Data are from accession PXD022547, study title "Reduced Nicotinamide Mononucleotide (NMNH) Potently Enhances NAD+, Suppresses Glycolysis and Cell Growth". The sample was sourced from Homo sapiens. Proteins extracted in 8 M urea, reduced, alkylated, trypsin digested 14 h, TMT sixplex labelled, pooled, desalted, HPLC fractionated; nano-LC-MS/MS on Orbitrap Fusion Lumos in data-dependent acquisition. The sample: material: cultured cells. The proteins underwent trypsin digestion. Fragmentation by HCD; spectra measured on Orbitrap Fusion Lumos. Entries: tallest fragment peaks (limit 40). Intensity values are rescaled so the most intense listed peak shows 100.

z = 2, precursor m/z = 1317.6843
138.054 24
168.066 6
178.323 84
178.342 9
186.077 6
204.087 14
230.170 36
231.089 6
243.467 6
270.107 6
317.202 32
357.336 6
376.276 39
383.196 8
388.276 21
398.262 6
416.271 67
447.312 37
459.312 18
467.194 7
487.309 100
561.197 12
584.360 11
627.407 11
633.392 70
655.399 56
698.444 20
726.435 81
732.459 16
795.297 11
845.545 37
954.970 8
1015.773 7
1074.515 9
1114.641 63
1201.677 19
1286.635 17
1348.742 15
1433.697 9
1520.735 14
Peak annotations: b3 = 487.309 | b6 = 726.435 | y3 = 633.392 | b2 = 416.271 | y8 = 1114.641 | b5 = 655.399 | y1 = 376.276 | y5 = 845.545 | y2 = 447.312 | intact tag = 230.170 | b1 = 317.202 | a2 = 388.276 | a6 = 698.444 | y9 = 1201.677 | a3 = 459.312 | b11 = 1286.635 | y4 = 732.459 | y10 = 1348.742 | b13 = 1520.735 | internal-PTSC[Carbamidomethyl]D = 561.197 | a5 = 627.407 | b4 = 584.360 | b12 = 1433.697 | y15²⁺ = 954.970 | internal-PGD = 270.107 | b2-H2O = 398.262
Match: [TMT6plex]-SVAPAAPTSC[Carbamidomethyl]DFSPGDLVWAK[TMT6plex]
Confidence in the match: near certain, 99%
Molecular formula: C113[13C]8H186N26[15N]2O35S | Precursor error: -0.9 ppm | Protein's organism: Homo sapiens | Measured neutral mass: 2633.354 Da | Stretches of unproven order: P7-D11, P14-D16